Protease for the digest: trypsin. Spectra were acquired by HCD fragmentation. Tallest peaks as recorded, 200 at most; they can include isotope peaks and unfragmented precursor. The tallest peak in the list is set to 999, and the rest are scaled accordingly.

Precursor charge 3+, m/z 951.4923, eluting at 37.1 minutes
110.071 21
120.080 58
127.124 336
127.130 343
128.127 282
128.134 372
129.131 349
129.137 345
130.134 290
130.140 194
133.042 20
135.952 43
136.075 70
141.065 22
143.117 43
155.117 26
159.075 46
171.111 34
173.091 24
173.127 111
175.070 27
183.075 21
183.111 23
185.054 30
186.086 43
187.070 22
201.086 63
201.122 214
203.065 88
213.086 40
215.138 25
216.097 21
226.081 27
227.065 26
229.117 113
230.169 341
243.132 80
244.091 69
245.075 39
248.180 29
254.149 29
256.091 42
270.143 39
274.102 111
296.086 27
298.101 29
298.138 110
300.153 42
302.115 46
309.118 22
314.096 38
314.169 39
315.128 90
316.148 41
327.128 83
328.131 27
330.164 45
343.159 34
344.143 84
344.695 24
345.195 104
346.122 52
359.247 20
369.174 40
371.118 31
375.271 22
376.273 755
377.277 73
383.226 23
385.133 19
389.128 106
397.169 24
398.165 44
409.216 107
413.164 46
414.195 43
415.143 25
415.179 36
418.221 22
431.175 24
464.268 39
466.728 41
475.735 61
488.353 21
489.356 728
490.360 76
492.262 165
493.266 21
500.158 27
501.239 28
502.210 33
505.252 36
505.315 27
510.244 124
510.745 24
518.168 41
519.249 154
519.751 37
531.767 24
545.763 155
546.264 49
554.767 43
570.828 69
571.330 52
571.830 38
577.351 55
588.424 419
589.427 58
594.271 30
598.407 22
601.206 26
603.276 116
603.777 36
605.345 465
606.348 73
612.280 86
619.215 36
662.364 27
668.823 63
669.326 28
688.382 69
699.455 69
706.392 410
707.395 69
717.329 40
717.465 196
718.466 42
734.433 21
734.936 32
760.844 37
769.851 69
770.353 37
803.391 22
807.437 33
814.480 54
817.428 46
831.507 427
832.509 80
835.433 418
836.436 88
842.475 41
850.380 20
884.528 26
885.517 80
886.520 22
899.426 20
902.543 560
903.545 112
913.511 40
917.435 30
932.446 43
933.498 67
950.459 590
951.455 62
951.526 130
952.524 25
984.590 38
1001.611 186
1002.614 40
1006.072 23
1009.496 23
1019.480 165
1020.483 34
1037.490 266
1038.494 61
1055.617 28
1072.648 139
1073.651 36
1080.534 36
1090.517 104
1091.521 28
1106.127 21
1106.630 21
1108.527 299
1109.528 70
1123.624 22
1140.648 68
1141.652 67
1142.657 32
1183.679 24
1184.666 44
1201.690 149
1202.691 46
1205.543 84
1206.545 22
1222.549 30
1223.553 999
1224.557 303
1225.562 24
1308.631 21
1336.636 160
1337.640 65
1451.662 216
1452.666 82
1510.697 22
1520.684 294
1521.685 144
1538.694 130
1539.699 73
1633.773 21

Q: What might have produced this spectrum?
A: (tmt)-DFLTEDSADLDSIEAVANEVLK(tmt), confident, 99%

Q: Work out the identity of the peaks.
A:
- 120.080: F immonium
- 127.124: tag reporter
- 127.130: tag reporter
- 128.127: tag reporter
- 128.134: tag reporter
- 129.131: tag reporter
- 129.137: tag reporter
- 130.134: tag reporter
- 130.140: tag reporter
- 141.065: int. SA-H2O
- 143.117: int. AV-CO
- 159.075: int. SA
- 171.111: int. AV
- 173.091: int. EA-CO
- 173.127: int. SI-CO
- 175.070: int. DS-CO
- 183.075: int. EA-H2O
- 183.111: int. SI-H2O
- 185.054: int. DS-H2O
- 186.086: int. AN
- 187.070: int. AD
- 201.086: int. EA
- 201.122: int. SI
- 203.065: int. DS
- 215.138: int. LT
- 216.097: int. NE-CO
- 226.081: int. NE-H2O
- 227.065: int. ED-H2O
- 229.117: int. DL
- 230.169: tag ion
- 243.132: int. IE
- 244.091: int. NE
- 245.075: int. ED
- 256.091: int. DSA-H2O
- 274.102: int. DSA
- 298.138: int. LDS-H2O
- 300.153: int. ADL
- 314.169: int. IEA
- 315.128: int. ANE
- 316.148: int. LDS
- 330.164: int. SIE
- 343.159: int. NEV
- 344.143: int. DLD
- 345.195: b1
- 346.122: int. TED
- 359.247: y1-NH3
- 376.273: y1
- 377.277: y1 iso1
- 389.128: int. DSAD
- 414.195: int. VANE
- 415.179: int. ADLD
- 431.175: int. DLDS
- 464.268: a2
- 489.356: y2
- 490.360: y2 iso1
- 492.262: b2
- 493.266: b2 iso1
- 577.351: a3
- 588.424: y3
- 589.427: y3 iso1
- 605.345: b3
- 606.348: b3 iso1
- 688.382: b4-H2O
- 699.455: y4-H2O
- 706.392: b4
- 707.395: b4 iso1
- 717.465: y4
- 718.466: y4 iso1
- 807.437: a5
- 814.480: y5-NH3
- 817.428: b5-H2O
- 831.507: y5
- 832.509: y5 iso1
- 835.433: b5
- 836.436: b5 iso1
- 884.528: y6-H2O
- 885.517: y6-NH3
- 886.520: y6-NH3 iso1
- 902.543: y6
- 903.545: y6 iso1
- 932.446: b6-H2O
- 984.590: y7-NH3
- 1001.611: y7
- 1002.614: y7 iso1
- 1009.496: a7
- 1019.480: b7-H2O
- 1020.483: b7-H2O iso1
- 1037.490: b7
- 1038.494: b7 iso1
- 1055.617: y8-NH3
- 1072.648: y8
- 1073.651: y8 iso1
- 1080.534: a8
- 1090.517: b8-H2O
- 1091.521: b8-H2O iso1
- 1108.527: b8
- 1109.528: b8 iso1
- 1183.679: y9-H2O
- 1184.666: y9-NH3
- 1201.690: y9
- 1202.691: y9 iso1
- 1205.543: b9-H2O
- 1206.545: b9-H2O iso1
- 1223.553: b9
- 1224.557: b9 iso1
- 1225.562: b9 iso2
- 1336.636: b10
- 1337.640: b10 iso1
- 1451.662: b11
- 1452.666: b11 iso1
- 1510.697: a12
- 1520.684: b12-H2O
- 1521.685: b12-H2O iso1
- 1538.694: b12
- 1539.699: b12 iso1
- 1633.773: b13-H2O

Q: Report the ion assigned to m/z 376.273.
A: Peak at m/z 376.273, assigned y1: the last residue (K), charge 1+.

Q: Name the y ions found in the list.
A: y1, y2, y3, y4, y5, y6, y7, y8 and y9.